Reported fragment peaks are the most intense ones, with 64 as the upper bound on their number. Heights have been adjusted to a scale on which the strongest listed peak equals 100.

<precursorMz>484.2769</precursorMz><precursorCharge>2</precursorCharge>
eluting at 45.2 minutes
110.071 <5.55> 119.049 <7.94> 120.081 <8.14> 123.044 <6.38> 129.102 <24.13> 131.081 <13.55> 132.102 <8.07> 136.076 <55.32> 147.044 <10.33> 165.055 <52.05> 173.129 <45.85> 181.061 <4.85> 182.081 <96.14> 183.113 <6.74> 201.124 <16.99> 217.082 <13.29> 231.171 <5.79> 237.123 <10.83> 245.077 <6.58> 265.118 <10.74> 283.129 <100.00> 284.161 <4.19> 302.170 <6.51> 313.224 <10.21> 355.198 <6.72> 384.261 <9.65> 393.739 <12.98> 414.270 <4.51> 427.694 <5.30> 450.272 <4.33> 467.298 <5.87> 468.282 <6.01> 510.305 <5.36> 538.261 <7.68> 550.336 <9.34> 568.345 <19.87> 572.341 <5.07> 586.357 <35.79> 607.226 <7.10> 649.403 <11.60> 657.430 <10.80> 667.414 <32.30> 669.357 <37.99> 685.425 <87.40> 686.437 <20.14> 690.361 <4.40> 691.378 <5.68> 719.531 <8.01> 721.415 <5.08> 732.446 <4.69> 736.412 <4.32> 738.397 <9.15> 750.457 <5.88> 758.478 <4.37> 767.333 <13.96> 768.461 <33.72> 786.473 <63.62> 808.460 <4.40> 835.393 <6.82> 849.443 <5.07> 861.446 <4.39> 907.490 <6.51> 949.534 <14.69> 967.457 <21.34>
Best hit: KAIATTVTY, probability 99%
Modified residues: none | Elemental formula: C44H74N10O14 | Calculated mass: 966.5386 Da | Mass error: +0.7 ppm | Share of listed intensity explained: 61% | Cleavages seen: 5 of 8 | From protein: Peroxisomal membrane protein PMP34 (SLC25A17, O43808) | Residues: 213-221
Ions assigned:
136.076 imm(Y)
173.129 internal TV-CO
182.081 y1
183.113 b2-NH3
201.124 internal TV
265.118 y2-H2O
283.129 y2
284.161 internal TTV-H2O
302.170 internal TTV
313.224 b3
384.261 b4
393.739 b8^2+
467.298 b5-H2O
468.282 b5-NH3
568.345 b6-H2O
586.357 b6
657.430 a7
667.414 b7-H2O
685.425 b7
758.478 a8
768.461 b8-H2O
786.473 b8

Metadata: Source organism: Homo sapiens. Sample details: material: primary tumor tissue (large intestine); clinical group: colorectal adenocarcinoma; extract: HLA class I peptides (W6/32 immunoprecipitation). No protease step here; the peptides were measured undigested. The instrument used was Orbitrap Ascend.